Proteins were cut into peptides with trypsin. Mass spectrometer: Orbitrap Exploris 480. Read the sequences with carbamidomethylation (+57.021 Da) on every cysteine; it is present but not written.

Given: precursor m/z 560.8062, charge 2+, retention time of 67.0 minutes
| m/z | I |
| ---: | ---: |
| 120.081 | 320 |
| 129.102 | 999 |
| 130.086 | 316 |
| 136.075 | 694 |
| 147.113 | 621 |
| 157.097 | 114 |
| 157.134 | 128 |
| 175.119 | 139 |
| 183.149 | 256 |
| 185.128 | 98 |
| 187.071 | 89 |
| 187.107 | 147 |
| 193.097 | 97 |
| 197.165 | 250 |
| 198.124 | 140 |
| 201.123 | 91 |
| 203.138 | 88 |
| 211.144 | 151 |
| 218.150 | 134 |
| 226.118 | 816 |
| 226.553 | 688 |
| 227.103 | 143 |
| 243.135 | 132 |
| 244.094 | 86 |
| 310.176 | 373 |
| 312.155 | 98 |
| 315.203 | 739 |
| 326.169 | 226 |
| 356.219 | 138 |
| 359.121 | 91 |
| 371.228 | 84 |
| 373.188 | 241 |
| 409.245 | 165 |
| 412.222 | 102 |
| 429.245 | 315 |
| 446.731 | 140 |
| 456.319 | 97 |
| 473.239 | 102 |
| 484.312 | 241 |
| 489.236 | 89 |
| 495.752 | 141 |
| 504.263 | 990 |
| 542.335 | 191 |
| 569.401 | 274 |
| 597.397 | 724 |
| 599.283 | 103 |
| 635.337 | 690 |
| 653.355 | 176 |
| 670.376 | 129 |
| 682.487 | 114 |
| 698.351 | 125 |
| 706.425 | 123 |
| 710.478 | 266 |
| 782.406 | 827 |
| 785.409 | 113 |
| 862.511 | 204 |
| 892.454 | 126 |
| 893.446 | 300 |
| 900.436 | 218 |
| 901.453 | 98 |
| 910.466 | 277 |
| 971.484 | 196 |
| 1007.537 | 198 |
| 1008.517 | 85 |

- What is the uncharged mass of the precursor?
  By the relation M = (m/z − 1.00728) × 2, M is 1119.598 Da.

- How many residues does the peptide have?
  9 residues.

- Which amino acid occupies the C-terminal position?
  K, that is, lysine.

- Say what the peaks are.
  147.11 is y1 +K, 310.18 is y2 +Y, 409.25 is y3 +V, 635.34 is y5 +PE, 782.41 is y6 +F, 910.47 is y7 +Q, 504.26 is y8++ +P, 211.14 is b2 +LP, 129.10 is y1-H2O, 130.09 is y1-NH3, 892.45 is y7-H2O, 893.45 is y7-NH3, 446.73 is y7-H2O++, 495.75 is y8-NH3++, 183.15 is a2, 326.17 is internal PEV, 373.19 is internal PQF, 473.24 is internal FPEV, 489.24 is internal PEVY, 599.28 is internal PQFPE, 698.35 is internal PQFPEV, 120.08 is immonium F, 136.08 is immonium Y

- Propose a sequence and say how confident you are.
  - LPQFPEVYK: 0.99
Apparently also in the isolation window: KIELIIADDQLNPAK (3+, m/z 560.99): 218.15 is y2, 315.20 is y3, 371.23 is b3, 429.25 is y4, 484.31 is b4, 597.40 is b5, 710.48 is b6, 900.44 is y8, 971.48 is y9